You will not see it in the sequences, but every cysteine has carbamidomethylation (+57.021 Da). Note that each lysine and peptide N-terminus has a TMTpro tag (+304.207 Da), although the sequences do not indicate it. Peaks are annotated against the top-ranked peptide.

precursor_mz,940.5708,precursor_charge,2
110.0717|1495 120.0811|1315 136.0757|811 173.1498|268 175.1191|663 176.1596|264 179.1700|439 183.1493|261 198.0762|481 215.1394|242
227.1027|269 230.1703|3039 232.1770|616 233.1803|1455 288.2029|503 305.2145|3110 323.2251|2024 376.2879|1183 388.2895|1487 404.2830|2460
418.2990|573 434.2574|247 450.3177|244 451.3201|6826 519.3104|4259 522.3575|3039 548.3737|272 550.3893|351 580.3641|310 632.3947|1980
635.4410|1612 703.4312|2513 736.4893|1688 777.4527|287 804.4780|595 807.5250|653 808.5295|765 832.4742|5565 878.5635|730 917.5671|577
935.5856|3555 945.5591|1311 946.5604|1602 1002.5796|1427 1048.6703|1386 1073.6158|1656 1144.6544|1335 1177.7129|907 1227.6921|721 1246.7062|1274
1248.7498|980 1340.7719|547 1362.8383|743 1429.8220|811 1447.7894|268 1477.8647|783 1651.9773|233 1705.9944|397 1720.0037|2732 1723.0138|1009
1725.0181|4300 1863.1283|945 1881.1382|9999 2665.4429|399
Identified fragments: 451.3201: y1+; 522.3575: y2+; 635.4410: y3+; 736.4893: y4+; 807.5250: y5+; 878.5635: y6+; 935.5856: y7+; 1048.6703: y8+; 1177.7129: y9+; 1248.7498: y10+; 404.2830: b1+; 519.3104: b2+; 632.3947: b3+; 703.4312: b4+; 832.4742: b5+; 945.5591: b6+; 1002.5796: b7+; 1073.6158: b8+; 1144.6544: b9+; 1429.8220: b12+; 917.5671: y7-H2O+; 1227.6921: b10-H2O+; 1340.7719: b11-H2O+; 376.2879: a1+; 804.4780: a5+; 215.1394: int TL; 305.2145: cleaved tag
Possible peptides:
1. VDLAEIGAATLAK (0.99)
Formula: C72[13C]14H148N16[15N]4O25
Theoretical neutral mass: 1879.1276 Da
Precursor error: -0.3 ppm
Intensity explained: 55%
Cleavages seen: 12 of 12
Source protein: Hemoglobin subunit beta-2-like (LOC103064415, A0A9F2WLS5)
Residues: 19-31
Taxon: Python bivittatus

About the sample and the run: Sample organism: Python bivittatus. Digestion protease: trypsin. Source instrument: Q Exactive HF-X. The peak lists were processed by MaxQuant, which moves fragments of known charge to their 1+ m/z.